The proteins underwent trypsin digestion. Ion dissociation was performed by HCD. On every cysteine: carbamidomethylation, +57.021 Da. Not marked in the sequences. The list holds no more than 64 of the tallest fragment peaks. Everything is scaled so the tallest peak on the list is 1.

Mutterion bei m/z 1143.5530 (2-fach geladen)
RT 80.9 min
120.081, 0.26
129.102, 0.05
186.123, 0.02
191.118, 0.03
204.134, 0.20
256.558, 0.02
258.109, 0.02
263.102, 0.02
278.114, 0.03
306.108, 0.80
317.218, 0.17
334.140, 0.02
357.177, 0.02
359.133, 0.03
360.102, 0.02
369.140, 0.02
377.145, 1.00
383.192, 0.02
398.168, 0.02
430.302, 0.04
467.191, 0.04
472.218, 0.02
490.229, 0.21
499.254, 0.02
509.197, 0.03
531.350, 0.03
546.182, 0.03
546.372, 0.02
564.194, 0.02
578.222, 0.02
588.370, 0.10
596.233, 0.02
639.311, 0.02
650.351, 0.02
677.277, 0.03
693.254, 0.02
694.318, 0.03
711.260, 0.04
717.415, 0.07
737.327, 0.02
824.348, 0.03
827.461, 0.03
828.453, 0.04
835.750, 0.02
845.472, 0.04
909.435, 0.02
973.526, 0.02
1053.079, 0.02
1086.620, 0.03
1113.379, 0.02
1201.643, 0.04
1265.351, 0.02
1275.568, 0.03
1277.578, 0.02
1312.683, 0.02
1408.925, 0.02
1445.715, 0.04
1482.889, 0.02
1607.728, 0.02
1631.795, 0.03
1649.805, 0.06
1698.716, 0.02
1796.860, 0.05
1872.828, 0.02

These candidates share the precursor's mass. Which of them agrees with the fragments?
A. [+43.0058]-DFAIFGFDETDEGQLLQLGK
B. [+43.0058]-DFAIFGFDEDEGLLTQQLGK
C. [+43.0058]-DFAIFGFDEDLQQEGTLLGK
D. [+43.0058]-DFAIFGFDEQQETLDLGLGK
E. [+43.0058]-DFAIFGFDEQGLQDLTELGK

C. Matched b and y ions per candidate: 10 for A, 11 for B, 18 for C, 10 for D and 10 for E.

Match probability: 0.99
Fragment annotation:
ion	m/z
y2	204.134
y3	317.218
y4	430.302
y5	531.350
y6	588.370
y7	717.415
y8	845.472
y9	973.526
y10	1086.620
y11	1201.643
y13	1445.715
y15	1649.805
y16	1796.860
b2	306.108
b3	377.145
b4	490.229
b6	694.318
b14	1698.716
y1-H2O	129.102
y2-H2O	186.123
y8-H2O	827.461
y8-NH3	828.453
y12-H2O	1312.683
y15-H2O	1631.795
b3-H2O	359.133
b4-H2O	472.218
a2	278.114
QE internal	258.109
FD internal	263.102
DLQ internal	357.177
DED internal	360.102
FGFD internal	467.191
LQQE internal	499.254
immonium F	120.081